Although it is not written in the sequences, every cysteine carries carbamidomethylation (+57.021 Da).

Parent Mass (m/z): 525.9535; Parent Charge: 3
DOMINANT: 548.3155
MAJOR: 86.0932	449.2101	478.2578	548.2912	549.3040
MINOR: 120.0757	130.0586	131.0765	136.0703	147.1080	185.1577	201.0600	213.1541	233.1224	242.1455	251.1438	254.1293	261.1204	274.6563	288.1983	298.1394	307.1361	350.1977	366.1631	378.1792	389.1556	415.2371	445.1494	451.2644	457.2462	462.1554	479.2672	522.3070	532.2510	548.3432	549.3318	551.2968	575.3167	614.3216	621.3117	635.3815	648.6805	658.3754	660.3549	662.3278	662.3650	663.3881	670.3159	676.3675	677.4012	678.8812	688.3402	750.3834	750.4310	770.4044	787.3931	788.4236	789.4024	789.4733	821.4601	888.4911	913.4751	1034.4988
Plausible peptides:
1) LLCDSVVLQPYLR | very high, 99%
Elemental formula: C71H118N18O20S; Theoretical neutral mass: 1574.8490 Da; Explained intensity: 28%; Backbone bonds with an ion: 6 of 12; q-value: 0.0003; Source protein: E3 ubiquitin-protein ligase UBR5 (UBR5, O95071); Species: Homo sapiens; Measured neutral mass: 1574.839 Da; Order not shown by the fragments: L1-V6, L12-R13
Labelled peaks: 548.3155 y4; 86.0932 L/I immonium; 787.3931 b7; 670.3159 b6-H2O; 789.4733 y6; 676.3675 y5; 688.3402 b6; 451.2644 y3; 788.4236 p++; 274.6563 y4++; 288.1983 y2

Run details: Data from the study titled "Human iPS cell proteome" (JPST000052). The sample under study is from Homo sapiens. Proteome profiling of a human induced pluripotent stem cell line by one-shot nano LC-MS/MS using meter-scale monolithic silica capillary columns. The study assesses the depth and speed of single-run proteome analysis rather than comparing biological conditions. Experimental condition: strain: 201B7 (induced pluripotent stem cell line); material: cells. Proteins were proteolysed with trypsin. The experiment used TripleTOF 5600 as its mass spectrometer.